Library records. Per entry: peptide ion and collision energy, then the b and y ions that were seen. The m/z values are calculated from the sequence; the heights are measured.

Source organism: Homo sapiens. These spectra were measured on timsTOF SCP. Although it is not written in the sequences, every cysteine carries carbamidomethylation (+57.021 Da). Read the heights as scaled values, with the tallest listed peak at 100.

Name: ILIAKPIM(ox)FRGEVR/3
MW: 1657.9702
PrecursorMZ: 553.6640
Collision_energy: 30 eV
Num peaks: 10
274.187 48 y2
340.259 66 b3
512.274 50 y8^2+
560.800 100 y9^2+
616.353 63 y5
624.848 85 y10^2+
628.881 75 b11^2+
660.366 59 y11^2+
693.402 37 b12^2+
716.908 88 y12^2+

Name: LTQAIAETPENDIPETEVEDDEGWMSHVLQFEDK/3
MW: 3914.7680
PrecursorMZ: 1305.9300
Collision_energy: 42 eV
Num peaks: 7
414.235 100 b4
527.319 29 b5
538.251 51 y4
598.356 31 b6
666.309 42 y5
727.398 29 b7
828.446 25 b8

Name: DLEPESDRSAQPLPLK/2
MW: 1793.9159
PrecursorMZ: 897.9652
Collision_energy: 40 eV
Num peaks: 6
357.250 77 y3
567.386 100 y5
1100.485 94 b10
1211.674 83 y11
1228.544 75 b11
1438.681 60 b13

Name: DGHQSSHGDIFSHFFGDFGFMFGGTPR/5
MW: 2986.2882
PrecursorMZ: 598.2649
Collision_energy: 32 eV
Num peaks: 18
310.115 74 b3
373.219 70 y3
438.173 71 b4
461.176 100 b9^2+
487.262 95 y5
525.205 91 b5
634.331 58 y6
703.298 47 b13^2+
749.296 61 b7
765.371 96 y7
776.832 39 b14^2+
806.318 43 b8
850.366 75 b15^2+
936.390 72 b17^2+
1009.924 72 b18^2+
1034.429 32 b10
1038.435 55 b19^2+
1268.529 45 b12

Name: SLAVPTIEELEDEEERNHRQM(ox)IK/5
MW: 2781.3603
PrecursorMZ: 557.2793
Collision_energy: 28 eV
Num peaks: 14
272.160 74 b3
371.229 53 b4
468.282 27 b5
549.801 37 y8^2+
569.329 33 b6
614.322 79 y9^2+
678.844 23 y10^2+
682.413 23 b7
800.878 70 y12^2+
828.451 62 y6
865.400 68 y13^2+
921.942 28 y14^2+
1050.984 100 y16^2+
1124.546 49 b19^2+

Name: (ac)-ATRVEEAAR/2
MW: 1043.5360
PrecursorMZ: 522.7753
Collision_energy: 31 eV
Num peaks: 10
317.193 50 y3
371.204 51 b3
446.236 80 y4
470.272 32 b4
575.278 75 y5
599.315 33 b5
674.347 95 y6
728.357 16 b6
799.394 100 b7
870.432 26 b8

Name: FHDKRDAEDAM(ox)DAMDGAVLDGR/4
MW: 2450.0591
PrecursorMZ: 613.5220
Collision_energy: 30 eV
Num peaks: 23
232.140 8 y2
280.164 37 y5^2+
285.135 14 b2
347.167 44 y3
400.162 34 b3
460.251 100 y4
500.236 27 b8^2+
557.749 31 b9^2+
559.320 41 y5
593.268 64 b10^2+
630.357 24 y6
666.786 29 b11^2+
687.378 22 y7
724.299 80 b12^2+
759.818 37 b13^2+
802.405 69 y8
825.338 27 b14^2+
882.851 44 b15^2+
911.362 22 b16^2+
933.446 21 y9
946.881 41 b17^2+
1114.491 27 b9
1119.510 14 y11

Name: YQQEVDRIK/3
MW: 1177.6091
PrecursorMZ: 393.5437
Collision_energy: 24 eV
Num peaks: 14
260.197 58 y2
266.166 69 y4^2+
292.129 39 b2
315.700 61 y5^2+
380.222 44 y6^2+
416.298 70 y3
420.188 65 b3
444.251 77 y7^2+
508.280 67 y8^2+
531.325 100 y4
630.393 42 y5
759.436 76 y6
887.495 47 y7
919.427 5 b7

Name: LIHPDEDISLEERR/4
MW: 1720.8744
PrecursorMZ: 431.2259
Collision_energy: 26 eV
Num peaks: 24
227.175 32 b2
295.156 29 y4^2+
331.220 26 y2
351.698 29 y5^2+
353.182 19 b6^2+
364.234 52 b3
395.214 79 y6^2+
410.695 28 b7^2+
451.756 100 y7^2+
460.263 26 y3
509.270 85 y8^2+
573.791 46 y9^2+
576.314 27 b5
589.305 28 y4
631.305 32 y10^2+
631.817 34 b11^2+
679.831 94 y11^2+
702.389 25 y5
705.357 15 b6
774.389 27 b13^2+
789.421 19 y6
820.384 20 b7
902.505 30 y7
933.468 11 b8